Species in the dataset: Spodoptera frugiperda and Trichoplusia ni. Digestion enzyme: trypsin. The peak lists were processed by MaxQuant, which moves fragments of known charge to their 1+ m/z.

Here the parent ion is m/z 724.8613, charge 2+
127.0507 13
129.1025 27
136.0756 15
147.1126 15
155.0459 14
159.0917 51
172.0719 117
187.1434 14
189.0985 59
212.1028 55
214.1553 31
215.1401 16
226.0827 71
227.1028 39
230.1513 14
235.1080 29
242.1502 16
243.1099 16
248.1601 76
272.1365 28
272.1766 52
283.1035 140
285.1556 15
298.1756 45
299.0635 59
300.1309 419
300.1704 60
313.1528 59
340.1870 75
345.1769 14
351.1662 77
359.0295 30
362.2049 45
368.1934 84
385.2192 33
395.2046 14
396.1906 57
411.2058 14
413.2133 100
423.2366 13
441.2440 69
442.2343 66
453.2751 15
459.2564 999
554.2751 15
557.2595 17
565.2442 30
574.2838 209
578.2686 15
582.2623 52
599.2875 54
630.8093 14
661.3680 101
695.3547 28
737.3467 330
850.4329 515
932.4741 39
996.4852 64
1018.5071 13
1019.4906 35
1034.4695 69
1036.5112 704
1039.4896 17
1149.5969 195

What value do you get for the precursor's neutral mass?
From (m/z − 1.00728) × 2 we get 1447.708 Da.

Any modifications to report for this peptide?
Negative.

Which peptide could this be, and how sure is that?
#1 GNQLWLYDPNTK (99%)

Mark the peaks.
459.2564 -> y4 | 1036.5112 -> y8 | 850.4329 -> y7 | 300.1309 -> b3 | 737.3467 -> y6 | 574.2838 -> y5 | 1149.5969 -> y9 | 283.1035 -> b3-NH3 | 172.0719 -> b2 | 413.2133 -> b4 | 248.1601 -> y2 | 441.2440 -> y4-H2O | 442.2343 -> y4-NH3 | 300.1704 -> LW internal | 313.1528 -> PNT internal | 396.1906 -> b4-NH3 | 212.1028 -> PN internal | 599.2875 -> b5 | 272.1766 -> LW-CO internal | 582.2623 -> b5-NH3 | 159.0917 -> immonium W | 362.2049 -> y3 | 1019.4906 -> y8-NH3 | 385.2192 -> a4 | 214.1553 -> QL-CO internal | 695.3547 -> b6-NH3 | 272.1365 -> a3 | 129.1025 -> y1-H2O | 557.2595 -> y5-NH3 | 242.1502 -> QL internal | 243.1099 -> NQ internal | 136.0756 -> immonium Y | 147.1126 -> y1 | 345.1769 -> y3-NH3 | 155.0459 -> b2-NH3 | 230.1513 -> y2-H2O | 395.2046 -> b4-H2O | 1018.5071 -> y8-H2O

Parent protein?
Polypeptide N-acetylgalactosaminyltransferase (LOC113498917, A0A7E5W2X7, Trichoplusia ni), residues 558 to 569.